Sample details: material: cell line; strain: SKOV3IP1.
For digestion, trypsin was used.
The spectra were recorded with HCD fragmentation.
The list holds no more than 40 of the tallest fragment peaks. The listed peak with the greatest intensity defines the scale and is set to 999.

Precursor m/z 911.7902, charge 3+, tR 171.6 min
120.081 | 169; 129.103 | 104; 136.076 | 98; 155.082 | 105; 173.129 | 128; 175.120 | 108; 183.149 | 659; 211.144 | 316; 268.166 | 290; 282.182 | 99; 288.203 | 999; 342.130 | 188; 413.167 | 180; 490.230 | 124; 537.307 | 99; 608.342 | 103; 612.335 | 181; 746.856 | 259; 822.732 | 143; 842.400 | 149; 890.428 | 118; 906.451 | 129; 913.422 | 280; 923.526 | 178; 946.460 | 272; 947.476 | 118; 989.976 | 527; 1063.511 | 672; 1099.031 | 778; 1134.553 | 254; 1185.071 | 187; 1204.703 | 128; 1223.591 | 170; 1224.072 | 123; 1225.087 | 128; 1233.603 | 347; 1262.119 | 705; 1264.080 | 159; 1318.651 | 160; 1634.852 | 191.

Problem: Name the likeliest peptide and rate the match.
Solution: {"PLGPTAAFSASQIPSEREEAQYDLR": "99%"}

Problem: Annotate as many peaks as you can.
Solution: 288.203 [y2], 1099.031 [y19++], 1262.119 [y23++], 1063.511 [y18++], 183.149 [a2], 989.976 [y17++], 1233.603 [y22++], 211.144 [b2], 268.166 [b3], 946.460 [y16++], 746.856 [y12++], 1134.553 [y20++], 1185.071 [y21++], 1223.591 [b23++], 120.081 [imm F], 1318.651 [y24++], 822.732 [y22+++], 1225.087 [y22-NH3++], 175.120 [y1], 155.082 [int GP], 608.342 [b7], 537.307 [b6], 136.076 [imm Y]